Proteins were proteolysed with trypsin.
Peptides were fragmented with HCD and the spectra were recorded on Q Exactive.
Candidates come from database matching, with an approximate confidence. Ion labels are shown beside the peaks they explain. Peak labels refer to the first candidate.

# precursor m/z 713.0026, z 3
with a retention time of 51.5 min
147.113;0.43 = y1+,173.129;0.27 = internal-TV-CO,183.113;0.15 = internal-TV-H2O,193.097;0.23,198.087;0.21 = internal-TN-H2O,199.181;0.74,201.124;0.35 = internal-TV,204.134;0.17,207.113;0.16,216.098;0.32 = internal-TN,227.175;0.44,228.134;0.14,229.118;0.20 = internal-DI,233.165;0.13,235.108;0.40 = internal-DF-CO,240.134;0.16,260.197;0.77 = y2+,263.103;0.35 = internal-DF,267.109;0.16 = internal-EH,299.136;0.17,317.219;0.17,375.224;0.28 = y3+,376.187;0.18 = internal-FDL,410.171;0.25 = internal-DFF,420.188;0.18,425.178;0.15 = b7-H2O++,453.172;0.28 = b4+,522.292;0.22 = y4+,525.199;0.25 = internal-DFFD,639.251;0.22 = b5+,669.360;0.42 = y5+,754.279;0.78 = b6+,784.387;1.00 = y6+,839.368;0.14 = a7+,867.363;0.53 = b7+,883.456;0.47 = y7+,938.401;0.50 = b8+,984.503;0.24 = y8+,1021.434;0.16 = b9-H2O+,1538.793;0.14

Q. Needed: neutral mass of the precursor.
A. Mass (neutral) 2135.986 Da, computed as (m/z − 1.00728) × 3.

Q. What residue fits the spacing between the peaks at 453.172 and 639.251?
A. With a residue mass of 186.079, tryptophan (W) matches the gap of 186.079.

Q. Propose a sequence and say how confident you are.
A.
#1 GEEHWDIATNTVDFFDLK, almost certain

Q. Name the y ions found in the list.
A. y1, y2, y3, y4, y5, y6, y7 and y8.